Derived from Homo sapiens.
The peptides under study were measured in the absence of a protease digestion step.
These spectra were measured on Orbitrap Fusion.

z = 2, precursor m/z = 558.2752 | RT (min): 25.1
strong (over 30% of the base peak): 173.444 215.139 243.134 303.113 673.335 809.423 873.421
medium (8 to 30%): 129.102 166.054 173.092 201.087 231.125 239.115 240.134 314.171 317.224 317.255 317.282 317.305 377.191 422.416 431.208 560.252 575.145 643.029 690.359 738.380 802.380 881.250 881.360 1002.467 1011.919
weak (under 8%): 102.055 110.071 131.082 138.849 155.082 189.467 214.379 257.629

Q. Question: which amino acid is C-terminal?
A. Residue: methionine (M).

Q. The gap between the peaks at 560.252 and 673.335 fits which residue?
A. A gap of 113.083 fits leucine or isoleucine (L/I), residue mass 113.084.

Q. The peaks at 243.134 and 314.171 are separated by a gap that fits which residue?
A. Measured gap 71.037 versus residue mass 71.037: a match to alanine (A).

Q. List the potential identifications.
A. LEAELEKHM(ox)
Estimated probability: 99%

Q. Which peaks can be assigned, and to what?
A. 166.054 is y(1), 303.113 is y(2), 431.208 is y(3), 560.252 is y(4), 673.335 is y(5), 802.380 is y(6), 873.421 is y(7), 1002.467 is y(8), 243.134 is b(2), 314.171 is b(3), 239.115 is y(2)-CH4SO, 738.380 is y(6)-CH4SO, 809.423 is y(7)-CH4SO, 215.139 is a(2), 173.092 is int EA-CO, 201.087 is int EA, 102.055 is immonium E, 110.071 is immonium H

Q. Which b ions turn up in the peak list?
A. b2 and b3.